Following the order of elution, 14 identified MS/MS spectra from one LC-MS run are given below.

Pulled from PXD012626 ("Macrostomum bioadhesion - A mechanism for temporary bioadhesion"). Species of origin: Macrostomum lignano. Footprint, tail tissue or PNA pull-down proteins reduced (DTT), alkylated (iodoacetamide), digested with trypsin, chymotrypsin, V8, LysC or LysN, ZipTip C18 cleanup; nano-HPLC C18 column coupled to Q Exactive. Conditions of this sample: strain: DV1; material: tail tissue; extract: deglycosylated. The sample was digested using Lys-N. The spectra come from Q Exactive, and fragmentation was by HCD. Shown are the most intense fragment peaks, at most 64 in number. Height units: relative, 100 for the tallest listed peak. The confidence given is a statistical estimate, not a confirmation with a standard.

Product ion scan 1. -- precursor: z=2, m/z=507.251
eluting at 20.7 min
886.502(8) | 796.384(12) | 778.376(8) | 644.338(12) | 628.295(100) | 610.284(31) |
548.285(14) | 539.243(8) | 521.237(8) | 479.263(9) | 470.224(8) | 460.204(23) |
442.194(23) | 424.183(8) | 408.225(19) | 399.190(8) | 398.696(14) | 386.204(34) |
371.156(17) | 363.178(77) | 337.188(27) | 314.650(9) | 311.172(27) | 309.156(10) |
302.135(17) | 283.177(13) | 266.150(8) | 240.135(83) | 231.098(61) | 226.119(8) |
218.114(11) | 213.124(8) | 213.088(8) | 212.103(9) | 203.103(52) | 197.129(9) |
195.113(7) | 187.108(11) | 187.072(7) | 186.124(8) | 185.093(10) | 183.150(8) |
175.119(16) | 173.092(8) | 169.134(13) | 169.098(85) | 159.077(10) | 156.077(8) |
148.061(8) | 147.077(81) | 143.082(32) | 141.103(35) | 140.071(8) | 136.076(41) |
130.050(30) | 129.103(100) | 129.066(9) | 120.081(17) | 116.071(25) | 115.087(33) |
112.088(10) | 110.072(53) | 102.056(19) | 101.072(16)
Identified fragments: 102.056 imm. E | 129.066 y2-H2O | 147.077 y2 | 203.103 a2 | 213.088 b2-H2O | 218.114 y3 | 231.098 b2 | 240.135 APA internal | 266.150 PAP internal | 302.135 b3 | 311.172 APAA internal | 337.188 APAP internal | 371.156 b4-H2O | 386.204 y5 | 408.225 PAPAA internal | 442.194 b5-H2O | 460.204 b5 | 479.263 PAPAAA internal | 539.243 b6-H2O | 610.284 b7-H2O | 628.295 b7 | 778.376 b9-H2O | 796.384 b9
Leading candidate: TEASAPAPAAAG
Estimated confidence: 0.99
Chemical formula: C42H68N12O17 | Explained intensity: 46% | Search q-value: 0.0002 | Observed mass: 1012.487 Da | Stretches of unproven order: T1-E2, S4-A5, P6-A7, P8-A9, A11-G12

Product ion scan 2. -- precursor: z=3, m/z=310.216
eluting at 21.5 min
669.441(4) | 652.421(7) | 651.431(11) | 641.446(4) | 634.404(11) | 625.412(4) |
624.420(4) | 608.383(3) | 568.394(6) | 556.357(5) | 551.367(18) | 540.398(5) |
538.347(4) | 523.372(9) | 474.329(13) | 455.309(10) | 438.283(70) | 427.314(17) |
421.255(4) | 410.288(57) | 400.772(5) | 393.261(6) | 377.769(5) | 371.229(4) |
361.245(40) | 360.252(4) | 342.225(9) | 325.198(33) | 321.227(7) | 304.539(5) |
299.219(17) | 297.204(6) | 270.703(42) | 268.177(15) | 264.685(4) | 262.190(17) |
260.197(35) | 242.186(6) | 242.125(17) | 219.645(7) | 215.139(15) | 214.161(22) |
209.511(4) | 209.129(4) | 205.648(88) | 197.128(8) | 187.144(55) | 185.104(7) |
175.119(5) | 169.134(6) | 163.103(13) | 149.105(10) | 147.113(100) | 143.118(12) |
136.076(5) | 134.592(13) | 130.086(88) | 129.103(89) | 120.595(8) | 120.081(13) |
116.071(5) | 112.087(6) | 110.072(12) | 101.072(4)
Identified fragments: 112.087 imm. R-NH3 | 129.103 y1-H2O | 130.086 y1-NH3 | 134.592 b2-NH3 2+ | 147.113 y1 | 163.103 b3-NH3 2+ | 187.144 LT-CO internal | 197.128 LT-H2O internal | 215.139 LT internal | 219.645 b4-NH3 2+ | 242.186 y2-H2O | 260.197 y2 | 268.177 b2-NH3 | 304.539 parent-NH3 3+ | 325.198 b3-NH3 | 342.225 b3 | 361.245 y3 | 400.772 y7 2+ | 427.314 a4 | 438.283 b4-NH3 | 455.309 b4 | 474.329 y4 | 540.398 a5 | 551.367 b5-NH3 | 568.394 b5 | 641.446 a6 | 651.431 b6-H2O | 652.421 b6-NH3 | 669.441 b6
Leading candidate: KRGILTLK
Estimated confidence: 0.95
Chemical formula: C42H81N13O10 | Explained intensity: 62% | Observed mass: 927.626 Da | Stretches of unproven order: R2-G3

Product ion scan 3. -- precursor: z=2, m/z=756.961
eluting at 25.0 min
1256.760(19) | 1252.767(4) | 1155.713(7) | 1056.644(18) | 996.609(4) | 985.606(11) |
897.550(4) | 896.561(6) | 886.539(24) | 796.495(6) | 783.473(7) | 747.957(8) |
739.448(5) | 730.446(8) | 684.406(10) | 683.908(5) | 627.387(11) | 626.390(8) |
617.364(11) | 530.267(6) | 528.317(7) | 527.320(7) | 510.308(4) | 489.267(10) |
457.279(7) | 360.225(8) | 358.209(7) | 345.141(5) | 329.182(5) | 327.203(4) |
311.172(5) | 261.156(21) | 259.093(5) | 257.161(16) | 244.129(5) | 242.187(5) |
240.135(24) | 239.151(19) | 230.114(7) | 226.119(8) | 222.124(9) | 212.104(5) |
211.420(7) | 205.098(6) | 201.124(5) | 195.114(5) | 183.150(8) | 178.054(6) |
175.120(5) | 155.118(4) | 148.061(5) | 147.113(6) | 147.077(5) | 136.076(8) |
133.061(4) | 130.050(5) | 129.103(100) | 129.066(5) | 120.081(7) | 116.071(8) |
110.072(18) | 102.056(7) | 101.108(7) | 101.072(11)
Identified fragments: 101.072 imm. Q | 101.108 a1 | 102.056 imm. E | 129.103 y1-H2O | 147.113 y1 | 201.124 TV internal | 212.104 QT-H2O internal | 230.114 QT internal | 239.151 b2-H2O | 240.135 b2-NH3 | 242.187 IK internal | 244.129 y2-NH3 | 257.161 b2 | 261.156 y2 | 311.172 QTV-H2O internal | 327.203 VAVG internal | 329.182 QTV internal | 358.209 b3 | 360.225 y3 | 457.279 b4 | 489.267 y4 | 510.308 b5-H2O | 528.317 b5 | 617.364 y5 | 627.387 b6 | 683.908 b13 2+ | 684.406 b7 | 730.446 y6 | 747.957 parent-H2O 2+ | 783.473 b8 | 886.539 y8 | 896.561 b9 | 985.606 y9 | 1056.644 y10 | 1155.713 y11 | 1252.767 b12 | 1256.760 y12
Leading candidate: KQTVAVGVIKEVNK
Estimated confidence: 0.99
Chemical formula: C67H121N19O20 | Explained intensity: 72% | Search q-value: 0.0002 | Observed mass: 1511.907 Da | Stretches of unproven order: K1-Q2

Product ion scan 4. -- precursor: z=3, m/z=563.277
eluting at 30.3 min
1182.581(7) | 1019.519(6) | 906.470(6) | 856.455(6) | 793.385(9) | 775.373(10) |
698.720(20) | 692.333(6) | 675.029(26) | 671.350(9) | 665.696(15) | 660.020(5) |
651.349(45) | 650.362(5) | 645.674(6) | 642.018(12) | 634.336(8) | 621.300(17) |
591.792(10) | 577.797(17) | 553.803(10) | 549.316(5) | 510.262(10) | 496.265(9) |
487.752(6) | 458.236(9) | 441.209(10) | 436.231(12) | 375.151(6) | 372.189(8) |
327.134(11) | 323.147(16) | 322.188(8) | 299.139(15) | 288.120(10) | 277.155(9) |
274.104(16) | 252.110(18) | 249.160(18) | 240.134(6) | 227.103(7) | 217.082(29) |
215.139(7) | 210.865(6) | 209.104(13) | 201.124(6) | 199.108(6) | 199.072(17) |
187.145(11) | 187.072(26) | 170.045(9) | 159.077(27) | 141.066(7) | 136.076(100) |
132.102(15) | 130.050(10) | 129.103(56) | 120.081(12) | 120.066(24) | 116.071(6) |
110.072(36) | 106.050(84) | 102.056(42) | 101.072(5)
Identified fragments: 101.072 imm. Q | 102.056 imm. E | 106.050 y1 | 136.076 imm. Y | 217.082 y2-H2O | 240.134 b2-H2O | 274.104 y3-H2O | 288.120 TGE internal | 372.189 b3 | 375.151 y4-H2O | 510.262 b8 2+ | 591.792 b9 2+ | 856.455 b7 | 1019.519 b8 | 1182.581 b9
Leading candidate: KENQKDIYYITGES
Estimated confidence: 0.90
Chemical formula: C74H114N18O27 | Explained intensity: 34% | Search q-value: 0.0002 | Observed mass: 1686.809 Da | Stretches of unproven order: K1-N3, Q4-I7, I10-E13
Likely interfering peptide: KASGNYATLIAHNPET, 3+, precursor 562.96. Ions: 120.066 y1 | 458.236 b5 | 621.300 b6 | 692.333 b7 | 793.385 b8 | 906.470 b9

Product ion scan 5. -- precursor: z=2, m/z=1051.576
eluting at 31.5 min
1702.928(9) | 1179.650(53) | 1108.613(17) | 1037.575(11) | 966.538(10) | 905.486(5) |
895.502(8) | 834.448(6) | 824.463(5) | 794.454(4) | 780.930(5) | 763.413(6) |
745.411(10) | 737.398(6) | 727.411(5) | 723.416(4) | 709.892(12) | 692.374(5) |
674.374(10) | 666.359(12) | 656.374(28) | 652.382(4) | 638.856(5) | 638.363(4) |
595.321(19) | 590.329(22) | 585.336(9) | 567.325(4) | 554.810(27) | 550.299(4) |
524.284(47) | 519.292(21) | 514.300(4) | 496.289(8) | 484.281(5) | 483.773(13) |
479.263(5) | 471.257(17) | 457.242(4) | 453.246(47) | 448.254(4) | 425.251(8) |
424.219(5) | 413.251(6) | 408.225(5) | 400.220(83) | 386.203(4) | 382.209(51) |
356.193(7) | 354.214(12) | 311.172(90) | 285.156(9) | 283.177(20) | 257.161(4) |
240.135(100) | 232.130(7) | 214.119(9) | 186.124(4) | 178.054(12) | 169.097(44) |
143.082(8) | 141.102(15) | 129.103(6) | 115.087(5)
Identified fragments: 143.082 y2-H2O | 214.119 y3-H2O | 232.130 y3 | 240.135 AAP internal | 285.156 y4-H2O | 311.172 AAPA internal | 382.209 PAAAA internal | 400.220 y5 | 413.251 b5 | 453.246 PAAAAA internal | 471.257 y6 | 496.289 b6-H2O | 514.300 b6 | 519.292 b13 2+ | 554.810 b14 2+ | 567.325 b7-H2O | 585.336 b7 | 590.329 b15 2+ | 638.363 b8-H2O | 638.856 b16 2+ | 656.374 b8 | 674.374 b17 2+ | 709.892 b18 2+ | 745.411 b19 2+ | 780.930 b20 2+ | 824.463 b10 | 895.502 b11 | 966.538 b12 | 1037.575 b13 | 1108.613 b14 | 1179.650 b15 | 1702.928 b22
Leading candidate: KAAAATAAPAAAAAAPAAAAAAPAAAA
Estimated confidence: 0.99
Chemical formula: C91H152N28O29 | Explained intensity: 70% | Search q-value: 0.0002 | Observed mass: 2101.137 Da | Stretches of unproven order: K1-A5, P9-A10, P23-A24

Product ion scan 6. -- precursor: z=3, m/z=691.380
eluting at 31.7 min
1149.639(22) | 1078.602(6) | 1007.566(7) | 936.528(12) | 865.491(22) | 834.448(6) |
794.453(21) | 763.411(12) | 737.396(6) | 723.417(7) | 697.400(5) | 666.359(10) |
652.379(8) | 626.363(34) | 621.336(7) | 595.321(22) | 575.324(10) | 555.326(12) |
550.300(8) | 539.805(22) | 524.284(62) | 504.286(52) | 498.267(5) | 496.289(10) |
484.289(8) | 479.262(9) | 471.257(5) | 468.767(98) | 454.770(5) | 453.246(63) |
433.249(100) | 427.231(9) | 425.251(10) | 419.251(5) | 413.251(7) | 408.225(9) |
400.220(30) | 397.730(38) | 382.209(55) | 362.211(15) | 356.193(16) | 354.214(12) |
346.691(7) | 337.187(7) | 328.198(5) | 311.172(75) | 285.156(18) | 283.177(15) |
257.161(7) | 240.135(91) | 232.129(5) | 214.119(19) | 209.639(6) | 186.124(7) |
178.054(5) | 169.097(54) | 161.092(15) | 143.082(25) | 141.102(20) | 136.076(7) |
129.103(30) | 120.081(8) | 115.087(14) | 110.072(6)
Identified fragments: 141.102 AP-CO internal | 143.082 y2-H2O | 161.092 y2 | 169.097 AP internal | 214.119 y3-H2O | 232.129 y3 | 240.135 AAP internal | 285.156 y4-H2O | 311.172 AAAP internal | 362.211 b9 2+ | 382.209 PAAAA internal | 397.730 b10 2+ | 400.220 y5 | 413.251 b5 | 433.249 b11 2+ | 453.246 PAAAAA internal | 468.767 b12 2+ | 471.257 y6 | 484.289 b6 | 504.286 b13 2+ | 539.805 b14 2+ | 555.326 b7 | 575.324 b15 2+ | 626.363 b8 | 723.417 b9 | 794.453 b10 | 865.491 b11 | 936.528 b12 | 1007.566 b13 | 1078.602 b14 | 1149.639 b15
Leading candidate: KAAAAAAAPAAAAAAPAAAAAAPAAAA
Estimated confidence: 0.99
Chemical formula: C90H150N28O28 | Explained intensity: 73% | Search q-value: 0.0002 | Observed mass: 2071.118 Da | Stretches of unproven order: K1-A5, P16-A21, P23-A24

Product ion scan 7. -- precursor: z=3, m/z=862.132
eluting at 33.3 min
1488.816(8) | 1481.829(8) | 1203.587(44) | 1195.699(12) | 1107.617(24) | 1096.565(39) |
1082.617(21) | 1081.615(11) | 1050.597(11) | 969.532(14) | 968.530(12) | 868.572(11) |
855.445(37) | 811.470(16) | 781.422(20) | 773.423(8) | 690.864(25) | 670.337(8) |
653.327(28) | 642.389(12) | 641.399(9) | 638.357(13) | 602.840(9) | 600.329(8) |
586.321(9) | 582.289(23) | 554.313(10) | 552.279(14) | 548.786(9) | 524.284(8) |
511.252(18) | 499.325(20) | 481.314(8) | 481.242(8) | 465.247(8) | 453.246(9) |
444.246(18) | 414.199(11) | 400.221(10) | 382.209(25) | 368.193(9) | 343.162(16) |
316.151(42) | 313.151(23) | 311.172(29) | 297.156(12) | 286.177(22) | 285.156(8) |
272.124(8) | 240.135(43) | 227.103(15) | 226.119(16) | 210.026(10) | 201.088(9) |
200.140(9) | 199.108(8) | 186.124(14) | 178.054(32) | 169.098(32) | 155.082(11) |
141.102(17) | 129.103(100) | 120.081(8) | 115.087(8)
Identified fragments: 201.088 y2-H2O | 226.119 GAP internal | 240.135 APA internal | 272.124 AAE internal | 285.156 AAAA internal | 297.156 GAPA internal | 311.172 APAA internal | 313.151 PSGA internal | 316.151 y3 | 343.162 AAAE internal | 382.209 PAAAA internal | 400.221 EAAK internal | 444.246 y4 | 465.247 PAAGPA internal | 481.242 PSGAPA internal | 481.314 b5-H2O | 499.325 b5 | 511.252 PAAAAE internal | 548.786 y12 2+ | 554.313 b13 2+ | 586.321 y6 | 602.840 b14 2+ | 638.357 b15 2+ | 690.864 y16 2+ | 811.470 b9 | 1050.597 b12 | 1096.565 y12 | 1107.617 b13 | 1488.816 b18
Leading candidate: KLASVPSGAPAAGPAAAAPAAAAEAAKPEA
Estimated confidence: 0.90
Chemical formula: C113H186N32O37 | Explained intensity: 44% | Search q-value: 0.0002 | Taxon: Macrostomum lignano | Observed mass: 2583.374 Da | Stretches of unproven order: K1-V5, P6-A9, P10-A12, P19-E24, P28-A30

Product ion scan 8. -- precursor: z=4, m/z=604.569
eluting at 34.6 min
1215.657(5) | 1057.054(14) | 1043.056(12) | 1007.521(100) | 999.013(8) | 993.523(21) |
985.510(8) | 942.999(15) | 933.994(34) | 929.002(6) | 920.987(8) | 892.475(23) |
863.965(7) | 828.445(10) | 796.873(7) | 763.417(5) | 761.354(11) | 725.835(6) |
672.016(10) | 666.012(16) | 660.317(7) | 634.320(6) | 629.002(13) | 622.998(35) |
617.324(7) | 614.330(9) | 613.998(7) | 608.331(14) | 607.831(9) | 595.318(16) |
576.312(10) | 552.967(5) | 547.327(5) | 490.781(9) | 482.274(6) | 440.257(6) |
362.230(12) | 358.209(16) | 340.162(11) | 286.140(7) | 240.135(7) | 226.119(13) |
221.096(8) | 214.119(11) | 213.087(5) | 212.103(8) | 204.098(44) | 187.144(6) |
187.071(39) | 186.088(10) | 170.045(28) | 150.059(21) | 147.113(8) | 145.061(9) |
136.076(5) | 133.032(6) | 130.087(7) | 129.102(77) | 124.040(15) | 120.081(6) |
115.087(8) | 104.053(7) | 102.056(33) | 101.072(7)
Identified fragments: 101.072 imm. Q | 102.056 imm. E | 186.088 y2-H2O | 187.071 y2-NH3 | 204.098 y2 | 286.140 y3-NH3 | 576.312 b15 3+ | 595.318 b16 3+ | 629.002 b17 3+ | 672.016 b18 3+ | 828.445 b14 2+ | 863.965 b15 2+ | 892.475 b16 2+ | 933.994 b17-H2O 2+ | 942.999 b17 2+ | 999.013 b18-NH3 2+ | 1007.521 b18 2+ | 1057.054 b19 2+
Leading candidate: KAQDRETLTTRIQNAGTEVVNA
Estimated confidence: 0.90
Chemical formula: C99H171N33O37 | Explained intensity: 43% | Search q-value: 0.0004 | Observed mass: 2414.247 Da | Stretches of unproven order: K1-N14, N21-A22

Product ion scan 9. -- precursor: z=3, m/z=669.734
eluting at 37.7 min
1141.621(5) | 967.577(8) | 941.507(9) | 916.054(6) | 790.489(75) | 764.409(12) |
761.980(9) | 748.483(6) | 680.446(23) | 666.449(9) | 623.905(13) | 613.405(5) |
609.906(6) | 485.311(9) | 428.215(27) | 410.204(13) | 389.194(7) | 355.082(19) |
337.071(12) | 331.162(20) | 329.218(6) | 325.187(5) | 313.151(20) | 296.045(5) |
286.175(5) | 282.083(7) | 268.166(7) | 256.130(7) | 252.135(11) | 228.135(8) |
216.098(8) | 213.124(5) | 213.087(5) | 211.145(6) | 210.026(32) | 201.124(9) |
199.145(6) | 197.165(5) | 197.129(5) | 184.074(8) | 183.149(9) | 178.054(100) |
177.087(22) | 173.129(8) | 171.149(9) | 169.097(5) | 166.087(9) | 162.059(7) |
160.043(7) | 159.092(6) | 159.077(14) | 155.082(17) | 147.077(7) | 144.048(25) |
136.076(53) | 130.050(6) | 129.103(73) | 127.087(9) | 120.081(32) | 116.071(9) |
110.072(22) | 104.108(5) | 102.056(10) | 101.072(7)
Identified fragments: 136.076 imm. Y | 159.077 y2-H2O | 177.087 y2 | 216.098 y3-H2O | 252.135 GPP internal | 256.130 PGT internal | 313.151 y4-H2O | 329.218 b3 | 331.162 y4 | 410.204 y5-H2O | 428.215 y5 | 485.311 b5 | 613.405 b6 | 623.905 b12 2+ | 680.446 b13 2+ | 761.980 b14 2+ | 790.489 b15 2+ | 916.054 b18 2+
Leading candidate: KSIGVKPPRGILLYGPPGTG
Estimated confidence: 0.90
Chemical formula: C93H155N25O24 | Explained intensity: 37% | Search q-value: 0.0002 | Observed mass: 2006.180 Da | Stretches of unproven order: K1-I3, G4-V5, P7-L12, P17-G18, T19-G20

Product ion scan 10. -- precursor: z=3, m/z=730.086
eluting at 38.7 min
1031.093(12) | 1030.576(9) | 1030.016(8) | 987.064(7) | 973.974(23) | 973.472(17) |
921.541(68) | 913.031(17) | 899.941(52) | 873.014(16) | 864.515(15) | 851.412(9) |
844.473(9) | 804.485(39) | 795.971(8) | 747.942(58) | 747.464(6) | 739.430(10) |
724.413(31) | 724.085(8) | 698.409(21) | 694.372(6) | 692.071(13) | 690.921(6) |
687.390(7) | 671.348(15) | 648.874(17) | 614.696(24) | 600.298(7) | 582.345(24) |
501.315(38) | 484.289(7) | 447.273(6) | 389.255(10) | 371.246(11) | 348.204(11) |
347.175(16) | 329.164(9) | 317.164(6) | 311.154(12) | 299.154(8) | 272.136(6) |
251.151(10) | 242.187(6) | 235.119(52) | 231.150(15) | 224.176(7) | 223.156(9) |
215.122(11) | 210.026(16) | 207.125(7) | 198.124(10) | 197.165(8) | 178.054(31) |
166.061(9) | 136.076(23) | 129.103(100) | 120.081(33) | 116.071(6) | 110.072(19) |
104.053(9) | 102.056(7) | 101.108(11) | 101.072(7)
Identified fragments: 101.108 a1 | 104.053 imm. M | 110.072 imm. H | 198.124 b2-H2O | 207.125 PH-CO internal | 223.156 HI-CO internal | 235.119 PH internal | 251.151 HI internal | 272.136 y2-NH3 | 329.164 b3-H2O | 347.175 b3 | 348.204 PHI internal | 447.273 PHIV internal | 484.289 y4-NH3 | 501.315 y4 | 614.696 y17 3+ | 648.874 y12 2+ | 687.390 y19 3+ | 694.372 b6 | 698.409 y13 2+ | 724.085 parent-H2O 3+ | 724.413 parent-NH3 3+ | 739.430 y14-NH3 2+ | 747.942 y14 2+ | 795.971 y15-NH3 2+ | 804.485 y15 2+ | 844.473 b16 2+ | 873.014 y16 2+ | 913.031 y17-NH3 2+ | 921.541 y17 2+ | 987.064 y18 2+ | 1030.576 y19 2+
Leading candidate: KSMPHIVVGTPGRVLDLVRN
Estimated confidence: 0.90
Chemical formula: C96H166N30O26S | Explained intensity: 52% | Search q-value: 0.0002 | Observed mass: 2187.236 Da | Stretches of unproven order: G9-D16, L17-N20

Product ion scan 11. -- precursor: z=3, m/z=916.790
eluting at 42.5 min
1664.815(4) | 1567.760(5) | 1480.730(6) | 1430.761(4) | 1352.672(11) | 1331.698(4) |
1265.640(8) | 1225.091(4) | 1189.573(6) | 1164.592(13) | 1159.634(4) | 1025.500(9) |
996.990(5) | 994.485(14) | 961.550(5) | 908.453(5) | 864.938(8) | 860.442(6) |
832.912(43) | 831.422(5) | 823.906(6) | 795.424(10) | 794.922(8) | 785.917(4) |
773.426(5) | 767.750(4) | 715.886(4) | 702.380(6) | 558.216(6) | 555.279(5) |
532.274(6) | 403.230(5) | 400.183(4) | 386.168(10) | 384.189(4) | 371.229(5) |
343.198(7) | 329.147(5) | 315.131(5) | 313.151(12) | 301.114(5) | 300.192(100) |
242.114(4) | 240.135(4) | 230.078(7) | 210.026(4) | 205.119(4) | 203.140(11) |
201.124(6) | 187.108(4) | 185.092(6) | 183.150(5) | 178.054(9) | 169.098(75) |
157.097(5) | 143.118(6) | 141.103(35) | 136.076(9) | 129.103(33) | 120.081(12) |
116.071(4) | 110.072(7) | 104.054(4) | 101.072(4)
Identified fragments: 101.072 imm. Q | 104.054 imm. M | 136.076 imm. Y | 203.140 y2 | 230.078 GDG internal | 240.135 APA internal | 300.192 y3 | 301.114 NDA internal | 329.147 VND internal | 371.229 y4 | 386.168 DGVN internal | 400.183 VNDA internal | 715.886 b12 2+ | 785.917 b14-H2O 2+ | 794.922 b14 2+ | 795.424 b14 2+ isotope | 860.442 b15 2+ | 996.990 b18 2+ | 1025.500 b19 2+ | 1189.573 b22 2+ | 1225.091 b23 2+ | 1331.698 b11 | 1430.761 b12
Leading candidate: KIVEYLQRDGEVSAMTGDGVNDAPAL
Estimated confidence: 0.90
Chemical formula: C117H190N32O42S | Explained intensity: 36% | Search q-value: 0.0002 | Observed mass: 2747.348 Da | Stretches of unproven order: K1-E11, S13-A14, T16-D18, V20-D22, A25-L26

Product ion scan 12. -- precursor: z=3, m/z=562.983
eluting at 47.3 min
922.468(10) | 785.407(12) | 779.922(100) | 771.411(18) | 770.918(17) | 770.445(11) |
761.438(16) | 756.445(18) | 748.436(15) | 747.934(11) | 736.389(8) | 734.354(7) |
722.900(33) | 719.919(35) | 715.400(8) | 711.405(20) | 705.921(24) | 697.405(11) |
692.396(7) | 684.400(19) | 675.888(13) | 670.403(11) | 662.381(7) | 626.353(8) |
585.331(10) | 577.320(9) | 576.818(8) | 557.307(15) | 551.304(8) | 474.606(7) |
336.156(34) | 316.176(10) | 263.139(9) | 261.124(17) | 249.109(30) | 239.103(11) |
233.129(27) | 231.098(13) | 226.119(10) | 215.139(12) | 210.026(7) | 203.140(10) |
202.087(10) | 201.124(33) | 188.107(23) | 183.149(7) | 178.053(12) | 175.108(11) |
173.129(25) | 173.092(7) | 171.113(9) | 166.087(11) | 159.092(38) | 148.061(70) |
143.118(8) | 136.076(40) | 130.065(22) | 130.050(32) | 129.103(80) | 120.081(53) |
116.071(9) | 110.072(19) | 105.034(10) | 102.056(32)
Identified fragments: 102.056 imm. E | 130.050 y1-H2O | 143.118 VA-CO internal | 148.061 y1 | 159.092 imm. W | 171.113 VA internal | 173.092 AT internal | 173.129 SL-CO internal | 201.124 SL internal | 226.119 b2-NH3 | 231.098 y2-H2O | 249.109 y2 | 557.307 parent-NH3 3+ | 576.818 b9-NH3 2+ | 577.320 b9-NH3 2+ isotope | 585.331 b9 2+ | 626.353 b10-NH3 2+ | 675.888 b11-NH3 2+ | 684.400 b11 2+ | 711.405 b12-NH3 2+ | 719.919 b12 2+ | 722.900 y12 2+ | 761.438 b13-H2O 2+ | 770.445 b13 2+ | 770.918 y13-H2O 2+ | 771.411 y13-NH3 2+ | 779.922 y13 2+
Leading candidate: KNSLRDWLRVVATE
Estimated confidence: 0.90
Chemical formula: C74H123N23O22 | Explained intensity: 51% | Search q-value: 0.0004 | Taxon: Macrostomum lignano | Observed mass: 1685.927 Da | Stretches of unproven order: S3-R9

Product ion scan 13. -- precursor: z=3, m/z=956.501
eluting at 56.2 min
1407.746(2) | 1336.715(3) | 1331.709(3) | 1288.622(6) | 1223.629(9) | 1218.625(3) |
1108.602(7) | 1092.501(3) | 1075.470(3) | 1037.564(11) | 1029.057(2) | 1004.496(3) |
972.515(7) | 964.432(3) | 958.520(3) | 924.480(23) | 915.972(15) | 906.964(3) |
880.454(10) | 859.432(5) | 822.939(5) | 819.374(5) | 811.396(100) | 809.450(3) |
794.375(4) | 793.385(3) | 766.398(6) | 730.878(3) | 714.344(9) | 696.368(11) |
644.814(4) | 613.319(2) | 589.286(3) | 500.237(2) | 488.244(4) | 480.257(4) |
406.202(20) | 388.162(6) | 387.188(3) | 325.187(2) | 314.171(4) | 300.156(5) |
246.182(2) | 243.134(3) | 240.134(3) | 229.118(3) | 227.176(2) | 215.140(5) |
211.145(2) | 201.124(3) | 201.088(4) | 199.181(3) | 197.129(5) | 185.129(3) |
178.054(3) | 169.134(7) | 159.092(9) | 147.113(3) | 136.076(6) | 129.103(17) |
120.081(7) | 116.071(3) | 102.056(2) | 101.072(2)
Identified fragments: 102.056 imm. E | 185.129 AL internal | 197.129 TL-H2O internal | 199.181 LI-CO internal | 201.088 EA internal | 201.124 LD-CO internal | 211.145 IP internal | 215.140 TL internal | 227.176 LI internal | 229.118 LD internal | 240.134 b2-H2O | 243.134 IE internal | 300.156 ALD internal | 314.171 IEA internal | 387.188 b3 | 406.202 y7 2+ | 480.257 PPER internal | 589.286 b5 | 714.344 y6 | 730.878 b13 2+ | 766.398 b14 2+ | 793.385 y7-H2O | 794.375 y7-NH3 | 811.396 y7 | 819.374 b7 | 822.939 b15 2+ | 880.454 b16 2+ | 906.964 b17-H2O 2+ | 915.972 b17 2+ | 924.480 y8 | 972.515 b18 2+ | 1004.496 b9 | 1029.057 b19 2+ | 1037.564 y9 | 1108.602 y10 | 1218.625 b11 | 1223.629 y11 | 1331.709 b12 | 1336.715 y12 | 1407.746 y13
Leading candidate: KEETTTEGKTLIEALDAIIPPERPTD
Estimated confidence: 0.99
Chemical formula: C124H207N31O46 | Explained intensity: 73% | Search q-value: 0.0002 | Observed mass: 2866.481 Da | Stretches of unproven order: K1-E3, T6-E7, G8-K9, T10-L11, P21-D26

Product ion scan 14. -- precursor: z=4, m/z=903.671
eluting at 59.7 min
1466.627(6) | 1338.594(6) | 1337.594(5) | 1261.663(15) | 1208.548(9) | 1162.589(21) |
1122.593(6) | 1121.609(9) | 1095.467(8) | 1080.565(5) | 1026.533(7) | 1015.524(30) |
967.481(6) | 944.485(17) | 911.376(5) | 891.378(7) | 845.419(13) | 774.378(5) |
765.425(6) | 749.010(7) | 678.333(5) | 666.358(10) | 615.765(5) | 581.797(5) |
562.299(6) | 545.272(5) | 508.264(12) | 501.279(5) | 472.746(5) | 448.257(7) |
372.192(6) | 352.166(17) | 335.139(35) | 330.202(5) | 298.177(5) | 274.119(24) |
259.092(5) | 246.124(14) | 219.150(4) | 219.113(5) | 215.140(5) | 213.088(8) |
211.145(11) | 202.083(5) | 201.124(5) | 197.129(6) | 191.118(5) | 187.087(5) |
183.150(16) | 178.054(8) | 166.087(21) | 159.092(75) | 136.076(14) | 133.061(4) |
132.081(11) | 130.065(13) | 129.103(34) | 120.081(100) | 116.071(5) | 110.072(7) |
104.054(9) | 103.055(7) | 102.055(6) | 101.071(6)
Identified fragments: 102.055 imm. E | 104.054 imm. M | 110.072 imm. H | 120.081 imm. F | 136.076 imm. Y | 159.092 imm. W | 166.087 y1 | 191.118 AF-CO internal | 197.129 VP internal | 201.124 IS internal | 202.083 SN internal | 211.145 b2-NH3 | 213.088 PD internal | 219.113 AF internal | 246.124 SW-CO internal | 259.092 EE internal | 274.119 SW internal | 298.177 PIS internal | 352.166 y2 | 448.257 b4 | 472.746 b9 2+ | 508.264 b10 2+ | 545.272 b5-NH3 | 562.299 b5 | 581.797 b11 2+ | 678.333 PISGWH internal | 774.378 b7 | 845.419 b8 | 944.485 b9 | 1015.524 b10 | 1162.589 b11 | 1261.663 b12
Leading candidate: KVGYNPDAVAFVPISGWHGDNMIEESNNMSWF
Estimated confidence: 0.90
Chemical formula: C163H231N41O49S2 | Explained intensity: 64% | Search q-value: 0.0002 | Observed mass: 3610.655 Da | Stretches of unproven order: K1-Y4, P6-D7, P13-S30